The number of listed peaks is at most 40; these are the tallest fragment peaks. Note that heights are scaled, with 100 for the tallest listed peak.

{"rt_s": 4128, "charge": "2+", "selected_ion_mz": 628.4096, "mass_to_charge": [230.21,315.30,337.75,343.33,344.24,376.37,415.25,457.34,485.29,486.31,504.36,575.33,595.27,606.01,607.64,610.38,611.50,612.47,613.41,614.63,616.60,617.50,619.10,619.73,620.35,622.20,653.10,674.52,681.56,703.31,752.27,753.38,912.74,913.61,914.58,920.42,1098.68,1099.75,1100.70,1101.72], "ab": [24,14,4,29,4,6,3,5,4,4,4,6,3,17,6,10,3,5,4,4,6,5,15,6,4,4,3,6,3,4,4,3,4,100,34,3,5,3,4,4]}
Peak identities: y6 at 913.61, y6 iso1 at 914.58, b1 at 343.33, precursor-H2O^2 at 619.10, a1 at 315.30, y3 at 575.33, y1 at 376.37, y6^2 at 457.34, y2 at 504.36, b4 at 681.56
Sequence: [TMT6plex]-IPLQAQK[TMT6plex]
Reliability: probable
Theoretical neutral mass: 1254.8066 Da; Precursor mass error: -1.5 ppm; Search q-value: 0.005; Source protein: Aurora kinase A (AURKA, O14965); Precursor neutral mass: 1254.805 Da; Residues whose order the peaks leave open: P2-Q4

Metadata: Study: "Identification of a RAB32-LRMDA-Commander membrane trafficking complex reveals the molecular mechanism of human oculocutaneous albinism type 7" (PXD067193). Sample from Homo sapiens. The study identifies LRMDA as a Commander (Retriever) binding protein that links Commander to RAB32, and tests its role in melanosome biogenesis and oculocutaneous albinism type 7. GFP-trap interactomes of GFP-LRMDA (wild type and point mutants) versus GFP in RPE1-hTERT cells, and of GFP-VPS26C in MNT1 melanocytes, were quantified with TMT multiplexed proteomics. GFP-trap pulldowns from stably transduced cells; on-bead reduction, alkylation, trypsin digestion; TMT 10plex/TMTpro16 labelling, pooling, high-pH RP fractionation; nano-LC Orbitrap Fusion SPS-MS3 data-dependent acquisition; Proteome Discoverer quantification. Sample conditions: material: GFP-trap pulldown from cultured cells; treatment: GFP-trap pull-down; method: TMT 10plex, high-pH fractionated, SPS-MS3, Proteome Discoverer result file. The proteins underwent trypsin digestion. The method of fragmentation was CID. Fragments were measured at unit resolution, so match them within 0.5 m/z.